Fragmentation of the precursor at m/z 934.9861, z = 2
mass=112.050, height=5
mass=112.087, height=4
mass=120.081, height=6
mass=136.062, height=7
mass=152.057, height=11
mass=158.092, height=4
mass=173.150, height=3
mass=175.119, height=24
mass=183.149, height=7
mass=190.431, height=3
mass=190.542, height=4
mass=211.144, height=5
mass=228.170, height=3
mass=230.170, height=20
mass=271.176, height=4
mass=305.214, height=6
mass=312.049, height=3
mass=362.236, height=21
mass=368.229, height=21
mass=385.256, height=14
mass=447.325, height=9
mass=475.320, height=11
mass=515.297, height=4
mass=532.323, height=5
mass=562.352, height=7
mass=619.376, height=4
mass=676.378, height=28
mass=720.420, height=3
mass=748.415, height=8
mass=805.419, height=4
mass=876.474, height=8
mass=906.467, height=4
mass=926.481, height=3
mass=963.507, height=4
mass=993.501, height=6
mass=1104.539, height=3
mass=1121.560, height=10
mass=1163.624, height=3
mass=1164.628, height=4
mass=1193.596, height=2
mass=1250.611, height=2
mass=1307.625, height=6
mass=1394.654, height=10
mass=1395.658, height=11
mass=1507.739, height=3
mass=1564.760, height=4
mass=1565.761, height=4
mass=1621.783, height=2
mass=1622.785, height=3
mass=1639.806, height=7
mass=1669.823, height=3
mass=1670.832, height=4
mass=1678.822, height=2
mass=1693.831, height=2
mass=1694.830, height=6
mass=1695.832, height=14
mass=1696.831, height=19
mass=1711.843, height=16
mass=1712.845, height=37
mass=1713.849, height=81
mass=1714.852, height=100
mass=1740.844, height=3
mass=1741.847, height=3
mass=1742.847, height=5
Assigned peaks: 175.119: y1, 385.256: y3, 532.323: y4, 676.378: y6, 805.419: y7, 906.467: y8, 993.501: y9, 1121.560: y10, 1307.625: y12, 1394.654: y13, 1507.739: y14, 362.236: b1, 475.320: b2, 562.352: b3, 619.376: b4, 748.415: b5, 876.474: b6, 963.507: b7, 1193.596: b9, 1250.611: b10, 158.092: y1-NH3, 271.176: y2-NH3, 368.229: y3-NH3, 515.297: y4-NH3, 1104.539: y10-NH3, 447.325: a2, 720.420: a5, 926.481: precursor-NH3^2, 112.087: immonium R-NH3, 120.081: immonium F, 305.214: cleaved tag, 1395.658: y13+i
Candidates, best first:
  [+304.2071]-GISGEQSTEGSFPLR (prob. 99%)
Mods: a TMTpro tag on the N-terminus
Elemental formula: C74[13C]7H130N20[15N]2O28
Calculated mass: 1867.9600 Da
Backbone bonds with an ion: 13 of 14
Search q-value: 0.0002
Protein's organism: Homo sapiens
Order taken from the database: P13-L14

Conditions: Source species: Homo sapiens. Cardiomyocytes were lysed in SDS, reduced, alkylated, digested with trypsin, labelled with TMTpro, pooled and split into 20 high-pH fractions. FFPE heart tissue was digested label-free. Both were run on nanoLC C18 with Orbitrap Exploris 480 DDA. The protease here was trypsin. Fragmentation by HCD; spectra measured on Orbitrap Exploris 480.